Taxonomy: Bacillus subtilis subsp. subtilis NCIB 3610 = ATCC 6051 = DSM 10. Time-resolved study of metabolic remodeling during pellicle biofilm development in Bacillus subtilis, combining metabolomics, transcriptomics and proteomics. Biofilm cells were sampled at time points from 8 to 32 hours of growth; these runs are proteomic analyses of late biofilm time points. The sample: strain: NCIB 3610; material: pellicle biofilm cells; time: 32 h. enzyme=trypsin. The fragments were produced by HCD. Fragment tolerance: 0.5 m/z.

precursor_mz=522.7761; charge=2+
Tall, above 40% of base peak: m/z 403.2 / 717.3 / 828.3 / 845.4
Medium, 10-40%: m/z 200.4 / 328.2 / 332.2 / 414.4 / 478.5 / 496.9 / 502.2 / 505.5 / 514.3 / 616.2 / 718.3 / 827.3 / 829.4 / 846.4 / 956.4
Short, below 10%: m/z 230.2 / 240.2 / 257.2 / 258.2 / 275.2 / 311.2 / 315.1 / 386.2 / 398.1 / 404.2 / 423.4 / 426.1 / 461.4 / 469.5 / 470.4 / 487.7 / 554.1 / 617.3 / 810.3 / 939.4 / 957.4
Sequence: AQQTNVAGQK
P(correct): 99%
Next best: none found
Modifications: none
Error: +1.6 ppm
Intensity explained: 69%
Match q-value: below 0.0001
Taxon: Bacillus subtilis
Precursor neutral mass: 1043.538 Da
Order not fixed by the main ion series: A1-Q2, Q9-K10
Fragment ions:
ion	m/z
y2	275.2
y3	332.2
y4	403.2
y5	502.2
y6	616.2
y7	717.3
y8	845.4
y8++	423.4
b3	328.2
y2-H2O	257.2
y3-NH3	315.1
y4-NH3	386.2
y8-H2O	827.3
y8-H2O++	414.4
y9-NH3	956.4
y9-H2O++	478.5
b3-NH3	311.2
y4 13C	404.2
y6 13C	617.3
y7 13C	718.3
y8 13C	846.4
y9-NH3 13C	957.4